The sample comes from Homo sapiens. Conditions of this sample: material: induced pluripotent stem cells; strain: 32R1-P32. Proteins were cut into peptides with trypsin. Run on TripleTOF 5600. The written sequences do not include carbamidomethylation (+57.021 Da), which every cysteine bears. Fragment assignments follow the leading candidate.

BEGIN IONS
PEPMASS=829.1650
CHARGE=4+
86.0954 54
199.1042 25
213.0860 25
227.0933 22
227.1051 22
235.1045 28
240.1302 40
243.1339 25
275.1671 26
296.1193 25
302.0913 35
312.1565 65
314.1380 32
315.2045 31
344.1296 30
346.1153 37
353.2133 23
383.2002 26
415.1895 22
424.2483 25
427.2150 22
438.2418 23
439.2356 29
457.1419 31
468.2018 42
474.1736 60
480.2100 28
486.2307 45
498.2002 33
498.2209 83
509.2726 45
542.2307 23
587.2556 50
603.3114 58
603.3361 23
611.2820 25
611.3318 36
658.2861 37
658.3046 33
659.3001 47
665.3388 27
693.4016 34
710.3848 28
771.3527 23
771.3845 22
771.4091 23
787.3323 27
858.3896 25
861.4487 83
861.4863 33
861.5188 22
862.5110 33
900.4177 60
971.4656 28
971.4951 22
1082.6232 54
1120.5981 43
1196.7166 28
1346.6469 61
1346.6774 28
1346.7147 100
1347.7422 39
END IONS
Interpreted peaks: L/I immonium at 86.0954 | y3 at 275.1671 | int(PVD) at 312.1565 | b3 at 346.1153 | y4 at 438.2418 | b4-17 at 457.1419 | b4 at 474.1736 | int(PVDAD) at 498.2209 | y5 at 509.2726 | b5 at 587.2556 | b6 at 658.3046 | y14-17^2 at 665.3388 | y7 at 693.4016 | b7 at 771.3845 | y9 at 861.4863 | b8 at 900.4177 | b9 at 971.4656 | y12 at 1120.5981 | y14 at 1346.6774
Match: CGQQLAIEAPVDADLVSTVPESATPAALAYAGK
Estimated confidence: good, 90%
Monoisotopic mass: 3312.6548 Da
Backbone bonds with an ion: 14 of 32
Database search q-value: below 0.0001
Measured neutral mass: 3312.631 Da